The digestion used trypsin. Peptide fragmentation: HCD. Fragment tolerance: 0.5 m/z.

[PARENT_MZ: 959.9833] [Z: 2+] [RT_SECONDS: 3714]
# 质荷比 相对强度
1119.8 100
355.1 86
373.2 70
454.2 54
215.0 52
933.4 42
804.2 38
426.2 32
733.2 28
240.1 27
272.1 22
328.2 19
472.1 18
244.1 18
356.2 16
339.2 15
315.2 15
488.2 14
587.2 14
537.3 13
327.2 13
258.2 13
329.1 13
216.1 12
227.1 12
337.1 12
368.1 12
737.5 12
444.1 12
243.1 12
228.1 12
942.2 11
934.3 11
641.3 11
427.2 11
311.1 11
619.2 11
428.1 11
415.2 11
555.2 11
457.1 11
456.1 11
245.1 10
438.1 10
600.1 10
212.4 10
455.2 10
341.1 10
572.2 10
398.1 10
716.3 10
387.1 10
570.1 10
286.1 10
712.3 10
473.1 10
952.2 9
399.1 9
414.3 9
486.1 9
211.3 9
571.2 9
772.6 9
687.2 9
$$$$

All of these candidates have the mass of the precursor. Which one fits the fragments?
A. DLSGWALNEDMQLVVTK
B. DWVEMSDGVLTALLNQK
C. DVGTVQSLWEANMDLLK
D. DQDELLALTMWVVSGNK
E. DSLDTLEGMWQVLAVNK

Answer: C
Matches (b and y ions) = 3 for A, 0 for B, 12 for C, 3 for D and 0 for E.

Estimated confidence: 0.95
Peak identities: y3 373.2, y4 488.2, y5 619.2, y6 733.2, y7 804.2, y8 933.4, b2 215.0, b3 272.1, b5 472.1, b6 600.1, b7 687.2, y2-NH3 243.1, y6-NH3 716.3, b4-H2O 355.1, b5-H2O 454.2, a3 244.1, a5 444.1, a6 572.2, b5-H2O isotope 455.2, y8 isotope 934.3